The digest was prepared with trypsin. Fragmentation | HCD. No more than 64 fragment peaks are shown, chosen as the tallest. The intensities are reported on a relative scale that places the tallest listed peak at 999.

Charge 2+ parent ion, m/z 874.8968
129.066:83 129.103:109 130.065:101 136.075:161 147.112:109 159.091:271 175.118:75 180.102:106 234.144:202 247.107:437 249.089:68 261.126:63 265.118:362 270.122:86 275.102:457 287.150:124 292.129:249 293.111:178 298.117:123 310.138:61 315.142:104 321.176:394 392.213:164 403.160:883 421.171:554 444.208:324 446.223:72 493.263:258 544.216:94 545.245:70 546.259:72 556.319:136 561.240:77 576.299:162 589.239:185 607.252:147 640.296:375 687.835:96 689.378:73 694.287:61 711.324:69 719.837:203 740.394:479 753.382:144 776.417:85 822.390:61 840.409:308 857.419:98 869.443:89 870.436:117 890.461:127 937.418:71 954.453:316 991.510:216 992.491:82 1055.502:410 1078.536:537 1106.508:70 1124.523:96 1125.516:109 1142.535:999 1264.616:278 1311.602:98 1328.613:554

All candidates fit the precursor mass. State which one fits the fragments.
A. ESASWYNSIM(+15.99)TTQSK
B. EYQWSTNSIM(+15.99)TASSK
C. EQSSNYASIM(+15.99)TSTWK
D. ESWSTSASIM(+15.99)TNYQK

B, which is EYQWSTNSIM(+15.99)TASSK. Tally of matched b and y ions: 4 for A, 16 for B, 1 for C and 2 for D.

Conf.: very strong, 99%
Ions assigned: 129.10 = y1-18 | 136.08 = imm. Y | 147.11 = y1 | 159.09 = imm. W | 234.14 = y2 | 249.09 = int M(+15.99)T | 261.13 = int IM(+15.99) | 265.12 = a2 | 275.10 = b2-18 | 287.15 = int QW-28 | 292.13 = int YQ | 293.11 = b2 | 315.14 = int QW | 321.18 = y3 | 392.21 = y4 | 403.16 = b3-18 | 421.17 = b3 | 493.26 = y5 | 576.30 = y6-64 | 589.24 = b4-18 | 607.25 = b4 | 640.30 = y6 | 689.38 = y7-64 | 694.29 = b5 | 719.84 = y13-18^2 | 753.38 = y7 | 776.42 = y8-64 | 840.41 = y8 | 890.46 = y9-64 | 954.45 = y9 | 991.51 = y10-64 | 1055.50 = y10 | 1078.54 = y11-64 | 1124.52 = y11-18 | 1125.52 = y11-17 | 1142.54 = y11 | 1264.62 = y12-64 | 1328.61 = y12